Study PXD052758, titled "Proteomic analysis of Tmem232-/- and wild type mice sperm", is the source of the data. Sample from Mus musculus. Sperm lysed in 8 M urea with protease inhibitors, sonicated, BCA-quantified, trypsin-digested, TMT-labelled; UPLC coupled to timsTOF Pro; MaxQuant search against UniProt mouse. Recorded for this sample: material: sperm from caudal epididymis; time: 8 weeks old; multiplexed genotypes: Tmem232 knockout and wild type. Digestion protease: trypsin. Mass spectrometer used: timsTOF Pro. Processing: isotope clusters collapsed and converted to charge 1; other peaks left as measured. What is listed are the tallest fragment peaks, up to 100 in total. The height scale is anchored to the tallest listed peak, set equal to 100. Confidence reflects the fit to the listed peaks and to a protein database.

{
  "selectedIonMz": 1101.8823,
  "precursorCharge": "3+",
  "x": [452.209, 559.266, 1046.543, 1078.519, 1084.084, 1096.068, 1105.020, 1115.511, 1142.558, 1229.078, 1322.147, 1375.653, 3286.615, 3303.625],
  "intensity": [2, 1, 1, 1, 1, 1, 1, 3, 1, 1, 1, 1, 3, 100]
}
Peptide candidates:
1. LTGAIVGHVGDGNFHC(cam)ILLVDPDDAEEQRR, 60%
Precursor neutral mass: 3302.625 Da
Matched peaks:
452.209: y7(2+)
1105.020: y18-H2O(2+)
1115.511: y9
1142.558: y19(2+)
3303.625: prec